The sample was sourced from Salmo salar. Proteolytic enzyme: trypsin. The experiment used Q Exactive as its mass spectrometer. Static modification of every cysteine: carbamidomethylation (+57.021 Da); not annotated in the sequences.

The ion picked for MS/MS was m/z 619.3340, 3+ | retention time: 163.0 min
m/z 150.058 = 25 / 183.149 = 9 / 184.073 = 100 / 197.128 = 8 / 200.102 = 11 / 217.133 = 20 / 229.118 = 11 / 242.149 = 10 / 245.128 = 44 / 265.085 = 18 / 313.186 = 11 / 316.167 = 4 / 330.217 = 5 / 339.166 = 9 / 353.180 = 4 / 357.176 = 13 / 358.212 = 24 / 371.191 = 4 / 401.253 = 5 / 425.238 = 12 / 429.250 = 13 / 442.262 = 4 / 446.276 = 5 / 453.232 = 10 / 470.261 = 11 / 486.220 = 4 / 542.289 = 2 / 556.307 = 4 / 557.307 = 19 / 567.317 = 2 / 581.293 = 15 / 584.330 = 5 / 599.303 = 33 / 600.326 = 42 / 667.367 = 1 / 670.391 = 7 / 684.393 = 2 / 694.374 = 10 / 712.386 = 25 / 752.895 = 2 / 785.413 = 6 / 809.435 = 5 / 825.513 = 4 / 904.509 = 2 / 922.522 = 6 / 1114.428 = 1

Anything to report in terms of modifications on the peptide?
No.

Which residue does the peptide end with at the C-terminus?
The residue is methionine (M).

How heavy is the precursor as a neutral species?
1854.980 Da, which is the difference m/z − 1.00728 multiplied by 3.

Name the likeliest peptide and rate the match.
#1 QIDIEIPIPFIAQLDM (prob. 99%)

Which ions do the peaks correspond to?
mz,ion
150.058,y1
242.149,b2
265.085,y2
313.186,int IAQ
339.166,b3-H2O
357.176,b3
358.212,int IPF
429.250,int PFIA
453.232,b4-NH3
470.261,b4
557.307,int PFIAQ
581.293,b5-H2O
599.303,b5
670.391,int PFIAQL
684.393,a6
694.374,b6-H2O
712.386,b6
809.435,b7
904.509,b8-H2O
922.522,b8

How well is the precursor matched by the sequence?
The calculated m/z is 619.3340, so the error is 0.0 ppm.